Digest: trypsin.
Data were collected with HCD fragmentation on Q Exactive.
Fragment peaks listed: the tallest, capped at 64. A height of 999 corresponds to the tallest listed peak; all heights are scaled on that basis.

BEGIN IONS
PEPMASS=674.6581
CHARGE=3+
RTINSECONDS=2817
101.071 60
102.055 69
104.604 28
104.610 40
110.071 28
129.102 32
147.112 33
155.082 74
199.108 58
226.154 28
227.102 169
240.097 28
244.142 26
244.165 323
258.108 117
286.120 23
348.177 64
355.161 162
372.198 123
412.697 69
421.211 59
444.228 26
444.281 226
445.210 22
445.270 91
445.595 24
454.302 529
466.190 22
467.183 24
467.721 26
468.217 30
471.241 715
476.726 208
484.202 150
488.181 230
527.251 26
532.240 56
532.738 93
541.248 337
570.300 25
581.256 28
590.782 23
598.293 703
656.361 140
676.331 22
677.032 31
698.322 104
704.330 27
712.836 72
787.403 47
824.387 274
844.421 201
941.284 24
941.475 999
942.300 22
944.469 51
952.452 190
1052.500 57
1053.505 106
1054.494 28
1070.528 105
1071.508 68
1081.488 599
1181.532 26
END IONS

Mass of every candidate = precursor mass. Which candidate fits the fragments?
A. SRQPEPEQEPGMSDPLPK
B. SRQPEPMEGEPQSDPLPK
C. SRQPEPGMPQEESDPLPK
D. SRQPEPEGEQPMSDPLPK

It's A: SRQPEPEQEPGMSDPLPK. Totals of matched b and y ions: 19 for A, 9 for B, 9 for C and 12 for D.

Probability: 99%
Peak annotations:
immonium Q	101.071
immonium E	102.055
y1-18	129.102
y1	147.112
internal PG	155.082
internal PE-28	199.108
y2-18	226.154
internal PE	227.102
internal EQ-18	240.097
b2	244.142
y2	244.165
internal EQ	258.108
internal PGM	286.120
b6(2+)	348.177
internal QPE	355.161
b3	372.198
b7(2+)	412.697
y4	454.302
b8-18(2+)	467.721
b8-17(2+)	468.217
y9(2+)	471.241
b8(2+)	476.726
internal EPEQ	484.202
internal PGMSD	488.181
y10-17(2+)	527.251
b9-18(2+)	532.240
b9-17(2+)	532.738
b9(2+)	541.248
a5	570.300
b10-17(2+)	581.256
y11-18(2+)	590.782
b5	598.293
y6	656.361
y13-17(2+)	704.330
y13(2+)	712.836
y7	787.403
b7	824.387
y8	844.421
y9	941.475
b8	952.452
y10-18	1052.500
b9	1081.488